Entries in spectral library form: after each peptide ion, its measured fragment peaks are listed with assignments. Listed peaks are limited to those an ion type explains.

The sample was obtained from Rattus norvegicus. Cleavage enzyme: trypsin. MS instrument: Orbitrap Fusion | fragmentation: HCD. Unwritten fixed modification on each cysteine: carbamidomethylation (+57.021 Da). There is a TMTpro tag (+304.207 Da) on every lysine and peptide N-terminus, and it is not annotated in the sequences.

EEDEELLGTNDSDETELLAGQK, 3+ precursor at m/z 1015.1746
    picco 213.087 int. 0.038 (internal ET-18)
    picco 230.077 int. 0.061 (internal ND)
    picco 231.098 int. 0.075 (internal ET)
    picco 243.134 int. 0.039 (internal EL)
    picco 305.215 int. 0.200 (intact tag)
    picco 344.182 int. 0.033 (internal TEL)
    picco 388.146 int. 0.052 (internal GTND)
    picco 406.262 int. 0.032 (a1)
    picco 434.257 int. 0.097 (b1)
    picco 451.320 int. 0.614 (y1)
    picco 562.352 int. 0.057 (y2-17)
    picco 563.300 int. 0.078 (b2)
    picco 579.379 int. 0.157 (y2)
    picco 618.388 int. 0.033 (y3-18)
    picco 619.375 int. 0.058 (y3-17)
    picco 636.400 int. 1.000 (y3)
    picco 678.327 int. 0.187 (b3)
    picco 707.437 int. 0.679 (y4)
    picco 779.376 int. 0.045 (a4)
    picco 807.369 int. 0.175 (b4)
    picco 820.521 int. 0.210 (y5)
    picco 908.417 int. 0.072 (a5)
    picco 933.604 int. 0.095 (y6)
    picco 936.411 int. 0.664 (b5)
    picco 1021.502 int. 0.085 (a6)
    picco 1031.483 int. 0.044 (b6-18)
    picco 1049.496 int. 0.828 (b6)
    picco 1062.645 int. 0.036 (y7)
    picco 1144.568 int. 0.034 (b7-18)
    picco 1162.580 int. 0.593 (b7)
    picco 1219.602 int. 0.122 (b8)
    picco 1302.640 int. 0.033 (b9-18)
    picco 1303.644 int. 0.042 (b9-18 iso1)
    picco 1320.651 int. 0.065 (b9)
P(correct): 99%

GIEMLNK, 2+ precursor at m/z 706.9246
    picco 243.134 int. 0.038 (internal IE)
    picco 305.214 int. 0.537 (intact tag)
    picco 334.241 int. 0.072 (a1)
    picco 362.236 int. 0.691 (b1)
    picco 447.325 int. 0.279 (a2)
    picco 451.320 int. 0.665 (y1)
    picco 475.320 int. 0.472 (b2)
    picco 548.337 int. 0.066 (y2-17)
    picco 565.363 int. 0.698 (y2)
    picco 576.367 int. 0.112 (a3)
    picco 604.362 int. 1.000 (b3)
    picco 678.447 int. 0.357 (y3)
    picco 697.919 int. 0.048 (p-18^2)
    picco 698.412 int. 0.056 (p-17^2)
    picco 735.403 int. 0.739 (b4)
    picco 809.488 int. 0.343 (y4)
    picco 820.492 int. 0.124 (a5)
    picco 848.487 int. 0.577 (b5)
    picco 920.519 int. 0.044 (y5-18)
    picco 934.535 int. 0.059 (a6)
    picco 938.529 int. 0.228 (y5)
    picco 962.530 int. 0.322 (b6)
    picco 1051.614 int. 0.082 (y6)
P(correct): 99%